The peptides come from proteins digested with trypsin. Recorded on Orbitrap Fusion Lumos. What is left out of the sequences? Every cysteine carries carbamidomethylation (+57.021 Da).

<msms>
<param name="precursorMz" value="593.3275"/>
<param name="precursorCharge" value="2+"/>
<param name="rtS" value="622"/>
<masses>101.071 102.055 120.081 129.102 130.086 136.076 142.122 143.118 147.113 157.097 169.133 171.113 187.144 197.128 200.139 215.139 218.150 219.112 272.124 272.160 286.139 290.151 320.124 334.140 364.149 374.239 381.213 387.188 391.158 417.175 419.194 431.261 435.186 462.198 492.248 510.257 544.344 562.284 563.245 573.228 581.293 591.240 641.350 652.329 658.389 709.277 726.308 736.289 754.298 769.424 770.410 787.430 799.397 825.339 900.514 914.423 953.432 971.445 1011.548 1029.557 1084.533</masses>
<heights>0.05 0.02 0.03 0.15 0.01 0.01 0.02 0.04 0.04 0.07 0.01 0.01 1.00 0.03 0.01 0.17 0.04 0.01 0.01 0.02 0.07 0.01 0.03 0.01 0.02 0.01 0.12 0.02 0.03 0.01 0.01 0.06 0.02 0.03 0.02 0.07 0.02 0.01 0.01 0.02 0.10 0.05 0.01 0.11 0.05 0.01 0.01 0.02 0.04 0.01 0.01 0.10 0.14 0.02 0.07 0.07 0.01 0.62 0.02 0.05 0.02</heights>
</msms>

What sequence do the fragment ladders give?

The precursor ion (m/z 593.3275, charge 2+) has a neutral mass of 1184.640 Da.

The y ladder begins at 19.018 (water plus a proton) and is read from the C-terminus:
y1 147.113: +128.095 = K
y3 374.239: +227.126 = a mass that would fit A + R, or L/I + N, or Q + V
y4 431.261: +57.022 = G
y5 544.344: +113.083 = L/I
y6 658.389: +114.045 = N
y7 787.430: +129.041 = E
y8 900.514: +113.084 = L/I
y9 1029.557: +129.043 = E
End of the y ladder to MH+: 156.09 = a mass that would fit R, or G + V

b ladder, starting at 1.007 for a proton, read from the N-terminus:
b ion 157.097: +156.090 = a mass that would fit R, or G + V
b ion 286.139: +129.042 = E

Partial sequence: <gap 156.090>ELENLG<gap 227.126>K. I and L are not distinguished.

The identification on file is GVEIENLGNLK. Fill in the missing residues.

GV accounts for the 156.090 gap (calc. 156.090).
NL accounts for the 227.126 gap (calc. 227.127).
Calculated mass 1184.640 Da; observed 1184.640 Da.

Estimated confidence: high, 99%
Fragment annotation: y1 147.113, y3 374.239, y4 431.261, y5 544.344, y6 658.389, y7 787.430, y8 900.514, y9 1029.557, b2 157.097, b3 286.139, y1-17 130.086, y7-18 769.424, y7-17 770.410, y9-18 1011.548, b4-18 381.213, b5-18 510.257, a2 129.102, immonium E 102.055